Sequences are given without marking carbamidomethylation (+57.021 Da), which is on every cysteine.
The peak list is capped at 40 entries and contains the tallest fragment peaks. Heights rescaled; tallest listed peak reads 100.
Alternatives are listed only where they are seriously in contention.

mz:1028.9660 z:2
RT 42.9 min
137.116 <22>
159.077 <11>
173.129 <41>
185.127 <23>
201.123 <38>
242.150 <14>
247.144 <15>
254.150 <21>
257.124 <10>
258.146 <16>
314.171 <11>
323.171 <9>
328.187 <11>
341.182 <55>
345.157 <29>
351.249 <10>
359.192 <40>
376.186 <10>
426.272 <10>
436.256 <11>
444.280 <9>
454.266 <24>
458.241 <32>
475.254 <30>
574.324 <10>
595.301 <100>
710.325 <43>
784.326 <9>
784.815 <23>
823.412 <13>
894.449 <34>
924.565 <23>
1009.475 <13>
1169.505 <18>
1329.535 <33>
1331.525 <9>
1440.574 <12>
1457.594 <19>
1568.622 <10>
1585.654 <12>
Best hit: SLGTIQQCCDAIDHLCR[Label:13C(6)15N(4)]
Chance of being right: 0.99
Not ruled out: none
Theoretical neutral mass: 2055.9164 Da
Error: +0.5 ppm
Intensity explained: 76%
Bonds covered: 15 of 16
Source protein: DNA-dependent protein kinase catalytic subunit (PRKDC, P78527)
Species: Homo sapiens
Measured neutral mass: 2055.917 Da
Residues the ladder does not order: S1-L2
Peak labels: 159.077 -> int. GT, 173.129 -> a2, 185.127 -> y1, 201.123 -> b2, 242.150 -> int. IQ, 257.124 -> int. QQ, 258.146 -> b3, 341.182 -> b4-H2O, 345.157 -> y2, 359.192 -> b4, 454.266 -> b5-H2O, 458.241 -> y3, 595.301 -> y4, 710.325 -> y5, 784.326 -> y12-H2O^2+, 784.815 -> y12-NH3^2+, 823.412 -> y6, 894.449 -> y7, 1009.475 -> y8, 1169.505 -> y9, 1329.535 -> y10, 1440.574 -> y11-NH3, 1457.594 -> y11, 1568.622 -> y12-NH3, 1585.654 -> y12

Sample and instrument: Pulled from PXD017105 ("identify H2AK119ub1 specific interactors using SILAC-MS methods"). Species: Homo sapiens. Proteolytic enzyme: trypsin. Instrument: Q Exactive, HCD.